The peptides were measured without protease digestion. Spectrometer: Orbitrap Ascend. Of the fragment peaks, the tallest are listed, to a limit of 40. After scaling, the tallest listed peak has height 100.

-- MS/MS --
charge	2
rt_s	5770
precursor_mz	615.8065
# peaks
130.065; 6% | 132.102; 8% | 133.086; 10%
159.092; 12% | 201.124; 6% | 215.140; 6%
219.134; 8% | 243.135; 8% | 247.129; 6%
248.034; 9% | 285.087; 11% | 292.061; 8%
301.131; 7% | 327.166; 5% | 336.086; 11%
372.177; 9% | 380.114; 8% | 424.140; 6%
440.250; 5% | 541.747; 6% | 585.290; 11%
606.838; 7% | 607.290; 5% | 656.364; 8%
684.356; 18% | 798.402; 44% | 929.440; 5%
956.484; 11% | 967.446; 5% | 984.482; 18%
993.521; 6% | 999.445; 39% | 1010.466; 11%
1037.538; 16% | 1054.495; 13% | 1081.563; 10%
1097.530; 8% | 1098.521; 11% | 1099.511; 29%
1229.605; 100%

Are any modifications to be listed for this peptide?
Negative.

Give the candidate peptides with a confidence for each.
* RQWNVNWDI, confident, 99%

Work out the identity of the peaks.
b6 (798.40), b8 (1099.51), b5 (684.36), b7 (984.48), immonium W (159.09), b4 (585.29), a7 (956.48), y1 (132.10), a5 (656.36), y2 (247.13), b8-NH3(2+) (541.75), p-NH3(2+) (607.29)

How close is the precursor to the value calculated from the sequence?
Error in ppm: +3.5 (calculated m/z 615.8044).

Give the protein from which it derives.
Fermitin family homolog 3 (FERMT3, Q86UX7), residues 598 to 606.

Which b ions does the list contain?
b4, b5, b6, b7 and b8.